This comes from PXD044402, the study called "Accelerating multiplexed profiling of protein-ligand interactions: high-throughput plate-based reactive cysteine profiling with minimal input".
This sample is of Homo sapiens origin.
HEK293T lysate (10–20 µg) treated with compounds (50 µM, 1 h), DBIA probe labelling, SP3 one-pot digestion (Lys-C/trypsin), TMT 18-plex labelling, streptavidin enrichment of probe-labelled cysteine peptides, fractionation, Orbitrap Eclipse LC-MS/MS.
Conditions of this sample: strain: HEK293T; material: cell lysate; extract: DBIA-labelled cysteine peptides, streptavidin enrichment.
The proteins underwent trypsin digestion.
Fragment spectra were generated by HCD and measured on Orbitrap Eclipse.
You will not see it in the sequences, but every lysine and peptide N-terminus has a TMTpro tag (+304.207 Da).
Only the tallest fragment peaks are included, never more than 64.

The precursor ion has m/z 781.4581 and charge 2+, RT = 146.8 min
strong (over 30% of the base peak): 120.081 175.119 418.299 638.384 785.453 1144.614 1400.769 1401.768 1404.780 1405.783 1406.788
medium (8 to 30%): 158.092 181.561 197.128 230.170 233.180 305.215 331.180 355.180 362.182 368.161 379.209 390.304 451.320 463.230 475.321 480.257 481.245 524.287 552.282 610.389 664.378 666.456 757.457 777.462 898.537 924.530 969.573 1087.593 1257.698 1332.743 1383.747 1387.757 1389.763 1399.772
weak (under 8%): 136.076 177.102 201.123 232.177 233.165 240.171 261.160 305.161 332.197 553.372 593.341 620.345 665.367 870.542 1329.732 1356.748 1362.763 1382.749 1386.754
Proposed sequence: LGYFLALTGFR
Conf.: near certain
Other contenders: none
Mods: only the fixed ones
Formula: C70[13C]7H117N15[15N]2O17
Precursor mass error: +1.8 ppm
Bond coverage: 9 of 10
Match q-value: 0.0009
From protein: 3-hydroxyisobutyryl-CoA hydrolase, mitochondrial (HIBCH, Q6NVY1)
Protein positions: 191-201
Organism: Homo sapiens
Measured neutral mass: 1560.902 Da
What each peak is: 785.453 b4; 1144.614 y10; 175.119 y1; 120.081 imm. F; 638.384 b3; 418.299 b1; 305.215 cleaved tag; 390.304 a1; 969.573 b6; 898.537 b5; 368.161 internal GYF; 924.530 y8; 475.321 b2; 777.462 y7; 480.257 y4; 664.378 y6; 379.209 y3; 158.092 y1-NH3; 610.389 a3; 463.230 y4-NH3; 481.245 internal GYFL; 362.182 y3-NH3; 1087.593 y9; 757.457 a4; 136.076 imm. Y; 305.161 y2-NH3; 332.197 internal FLA; 593.341 y5; 870.542 a5